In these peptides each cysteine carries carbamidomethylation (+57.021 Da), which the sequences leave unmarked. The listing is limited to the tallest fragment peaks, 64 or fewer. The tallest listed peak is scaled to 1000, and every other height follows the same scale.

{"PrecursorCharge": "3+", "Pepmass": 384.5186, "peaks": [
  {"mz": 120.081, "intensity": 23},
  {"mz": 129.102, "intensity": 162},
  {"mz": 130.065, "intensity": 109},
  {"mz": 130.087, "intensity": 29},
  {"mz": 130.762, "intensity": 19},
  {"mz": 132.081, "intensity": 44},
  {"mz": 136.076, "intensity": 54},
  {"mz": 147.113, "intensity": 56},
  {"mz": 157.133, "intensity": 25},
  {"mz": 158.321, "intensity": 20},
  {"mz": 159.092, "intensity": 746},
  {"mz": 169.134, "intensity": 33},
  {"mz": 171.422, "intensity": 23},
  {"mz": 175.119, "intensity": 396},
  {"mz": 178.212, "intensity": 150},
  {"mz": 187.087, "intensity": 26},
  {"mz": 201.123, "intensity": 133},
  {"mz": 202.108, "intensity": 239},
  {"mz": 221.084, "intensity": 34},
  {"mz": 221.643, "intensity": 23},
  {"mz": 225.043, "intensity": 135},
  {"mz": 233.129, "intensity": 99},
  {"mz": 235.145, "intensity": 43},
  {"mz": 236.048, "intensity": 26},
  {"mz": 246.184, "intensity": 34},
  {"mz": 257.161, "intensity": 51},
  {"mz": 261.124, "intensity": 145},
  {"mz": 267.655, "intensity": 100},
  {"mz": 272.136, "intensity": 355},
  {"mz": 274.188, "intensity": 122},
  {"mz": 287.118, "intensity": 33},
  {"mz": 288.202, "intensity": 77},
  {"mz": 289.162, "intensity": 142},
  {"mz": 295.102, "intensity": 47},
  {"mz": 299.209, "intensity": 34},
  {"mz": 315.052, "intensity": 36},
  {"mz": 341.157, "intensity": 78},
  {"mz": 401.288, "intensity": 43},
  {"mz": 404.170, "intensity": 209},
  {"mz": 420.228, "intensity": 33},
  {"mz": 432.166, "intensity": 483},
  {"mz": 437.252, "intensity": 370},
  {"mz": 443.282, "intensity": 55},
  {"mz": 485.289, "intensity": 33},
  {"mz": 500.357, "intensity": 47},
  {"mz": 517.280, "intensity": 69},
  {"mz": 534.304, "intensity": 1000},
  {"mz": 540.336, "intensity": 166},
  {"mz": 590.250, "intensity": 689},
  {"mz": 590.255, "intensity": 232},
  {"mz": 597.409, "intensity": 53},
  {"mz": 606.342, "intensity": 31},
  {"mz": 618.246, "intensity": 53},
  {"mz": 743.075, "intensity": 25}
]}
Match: RN[+0.9840]CWPYVR [secure, 99%]
Formula: C51H74N16O13S; Monoisotopic mass: 1150.5342 Da; Error: -0.2 ppm; Explained intensity: 66%; Bonds covered: 6 of 7; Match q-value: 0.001; Organism: Spodoptera frugiperda; Measured neutral mass: 1150.534 Da; Order not shown by the fragments: R1-N2
Fragment assignments: Imm-Y 136.076, Imm-W 159.092, y(1) 175.119, int. PY-CO 233.129, y(2)-NH3 257.161, int. PY 261.124, y(4)²⁺ 267.655, b(2) 272.136, y(2) 274.188, a(3) 404.170, y(3)-NH3 420.228, b(3) 432.166, y(3) 437.252, y(4)-NH3 517.280, y(4) 534.304, a(4) 590.250, b(4) 618.246

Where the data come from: The study's record names Spodoptera frugiperda and Trichoplusia ni. Sample conditions: strain: High Five; material: cells; extract: tryptic peptides, high pH reversed-phase prefractionated; method: MaxQuant Andromeda peak list, HCD FTMS. Protein digestion was performed with trypsin. Charge deconvolution was applied to those fragments whose charge was readable.